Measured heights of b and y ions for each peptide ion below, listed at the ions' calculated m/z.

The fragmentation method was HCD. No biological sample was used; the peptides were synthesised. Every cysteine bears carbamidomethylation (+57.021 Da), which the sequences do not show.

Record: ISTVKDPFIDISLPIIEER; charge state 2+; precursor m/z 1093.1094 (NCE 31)
644.361[100] b6
1541.857[57] y13
756.425[48] y6
1184.652[34] y10
1069.625[29] y9
956.541[28] y8
302.171[18] b3
401.239[18] b4
892.993[18] y15^2
1656.884[15] y14
304.162[14] y2
869.509[11] y7
1001.567[11] b9
1297.736[11] y11
175.119[10] y1
433.204[10] y3
529.334[9] b5
888.483[8] b8
1116.594[8] b10
201.123[7] b2
546.288[7] y4
942.527[5] y16^2
993.051[5] y17^2
1444.805[5] y12
1229.678[4] b11
741.414[3] b7
771.432[3] y13^2
1429.794[3] b13
1784.979[3] y15
659.372[2] y5
1036.567[2] y18^2
1316.710[2] b12
1639.931[2] b15

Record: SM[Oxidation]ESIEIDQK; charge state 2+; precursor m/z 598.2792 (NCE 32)
961.484[100] y8
235.075[88] b2
832.441[69] y7
275.171[57] y2
390.198[52] y3
632.325[50] y5
503.282[37] y4
364.117[32] b3
745.409[32] y6
147.113[16] y1
451.149[14] b4
693.276[6] b6
554.763[4] y9^2
564.233[3] b5
806.360[1] b7

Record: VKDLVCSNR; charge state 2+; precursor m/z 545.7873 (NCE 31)
863.404[100] y7
496.253[44] y8^2
536.225[26] y4
635.293[24] y5
748.377[21] y6
228.171[15] b2
343.198[11] b3
456.282[6] b4
376.194[4] y3
555.350[4] b5
991.499[3] y8
175.119[1] y1

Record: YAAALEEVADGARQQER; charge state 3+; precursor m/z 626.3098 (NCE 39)
422.723[100] y7^2
235.108[62] b2
175.119[36] y1
694.332[31] y12^2
821.911[30] y15^2
750.874[29] y13^2
306.145[25] b3
629.810[21] y11^2
786.392[19] y14^2
565.289[17] y10^2
857.429[15] y16^2
560.279[9] y4
844.438[7] y7
515.755[6] y9^2
787.384[6] b15^2
432.220[5] y3
377.182[4] b4
304.162[3] y2
480.236[3] y8^2
959.465[2] y8

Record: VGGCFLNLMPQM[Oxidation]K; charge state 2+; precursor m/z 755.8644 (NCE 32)
519.260[100] y4
650.300[24] y5
294.148[20] y2
877.427[17] y7
990.511[12] y8
374.149[8] b4
763.384[8] y6
1137.579[7] y9
147.113[5] y1
157.097[5] b2
861.429[5] b8
214.119[4] b3
634.302[4] b6
422.207[3] y3
521.218[3] b5
748.345[3] b7
1411.653[1] y12

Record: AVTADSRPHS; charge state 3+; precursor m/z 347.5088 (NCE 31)
698.322[100] y6
583.295[72] y5
292.151[38] y5^2
769.359[38] y7
435.707[28] y8^2
171.113[27] b2
385.183[19] y7^2
340.162[17] y3
496.263[8] y4
243.109[7] y2
870.406[6] y8
349.664[5] y6^2
106.050[4] y1

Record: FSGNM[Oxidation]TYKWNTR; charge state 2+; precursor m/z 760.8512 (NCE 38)
576.289[100] y4
867.447[69] y6
704.384[67] y5
968.495[62] y7
175.119[43] y1
390.210[35] y3
235.108[18] b2
276.167[15] y2
558.269[8] y8^2
406.172[7] b4
484.751[5] y7^2
292.129[4] b3
434.227[4] y6^2
615.290[4] y9^2
643.801[4] y10^2
553.208[3] b5
1286.595[3] y10

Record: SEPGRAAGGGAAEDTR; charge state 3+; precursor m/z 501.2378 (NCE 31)
643.316[100] y14^2
276.167[29] y2
217.082[13] b2
591.273[10] y5
520.236[9] y4
391.194[5] y3
594.789[5] y13^2
296.140[2] y5^2
662.310[2] y6
833.375[2] y9
175.119[1] y1

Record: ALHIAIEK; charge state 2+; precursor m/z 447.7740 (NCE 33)
355.713[100] y6^2
322.187[89] b3
460.277[46] y4
435.271[45] b4
573.361[45] y5
147.113[42] y1
506.309[39] b5
710.420[29] y6
276.155[26] y2
185.128[16] b2
389.239[13] y3
412.255[12] y7^2
619.393[10] b6
748.435[2] b7
823.504[1] y7

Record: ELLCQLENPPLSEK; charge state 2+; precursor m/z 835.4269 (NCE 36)
670.377[100] y6
243.134[27] b2
573.324[19] y5
784.420[17] y7
363.187[14] y3
913.463[12] y8
1026.547[10] y9
147.113[6] y1
356.218[6] b3
276.155[3] y2
1154.605[3] y10
1314.636[3] y11
476.271[2] y4
644.307[2] b5